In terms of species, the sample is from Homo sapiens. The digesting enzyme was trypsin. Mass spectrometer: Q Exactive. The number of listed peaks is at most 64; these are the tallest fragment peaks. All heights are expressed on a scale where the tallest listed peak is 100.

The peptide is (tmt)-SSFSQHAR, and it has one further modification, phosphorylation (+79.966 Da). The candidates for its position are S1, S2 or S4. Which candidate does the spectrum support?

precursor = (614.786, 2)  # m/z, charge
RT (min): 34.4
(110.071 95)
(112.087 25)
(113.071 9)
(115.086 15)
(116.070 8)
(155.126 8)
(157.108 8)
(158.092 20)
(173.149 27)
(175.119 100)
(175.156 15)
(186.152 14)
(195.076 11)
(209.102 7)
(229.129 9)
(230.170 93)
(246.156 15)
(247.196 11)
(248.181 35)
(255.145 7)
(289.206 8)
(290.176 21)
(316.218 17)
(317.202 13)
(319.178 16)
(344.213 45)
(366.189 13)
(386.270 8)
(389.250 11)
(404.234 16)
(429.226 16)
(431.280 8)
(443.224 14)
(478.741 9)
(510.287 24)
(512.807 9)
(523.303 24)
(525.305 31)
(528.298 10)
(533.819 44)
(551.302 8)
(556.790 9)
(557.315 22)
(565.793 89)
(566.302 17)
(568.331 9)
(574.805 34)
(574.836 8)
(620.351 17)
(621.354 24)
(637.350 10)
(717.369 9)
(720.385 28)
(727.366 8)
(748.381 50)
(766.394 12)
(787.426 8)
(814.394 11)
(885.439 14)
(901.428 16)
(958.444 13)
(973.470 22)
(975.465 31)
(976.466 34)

The site is S4: (tmt)-SSFS(ph)QHAR. Take b2 at 404.234 and b3 at 551.302: this evidence fits S4 and not S2. Evidence: b1 at 317.202, b2 at 404.234 and b3 at 551.302. Fits S4. Does not fit S1.

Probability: 0.99
Fragment annotation: 110.071 is H immonium, 112.087 is R-NH3 immonium, 157.108 is y1-H2O, 158.092 is y1-NH3, 175.119 is y1, 229.129 is y2-NH3, 230.170 is tag ion, 246.156 is y2, 289.206 is a1, 317.202 is b1, 366.189 is y3-NH3, 404.234 is b2, 443.224 is b6-H3PO4^2+, 478.741 is b7-H3PO4^2+, 523.303 is a3, 551.302 is b3, 565.793 is precursor-H3PO4^2+, 727.366 is y6-H3PO4, 748.381 is b5-H3PO4, 814.394 is y7-H3PO4, 885.439 is b6-H3PO4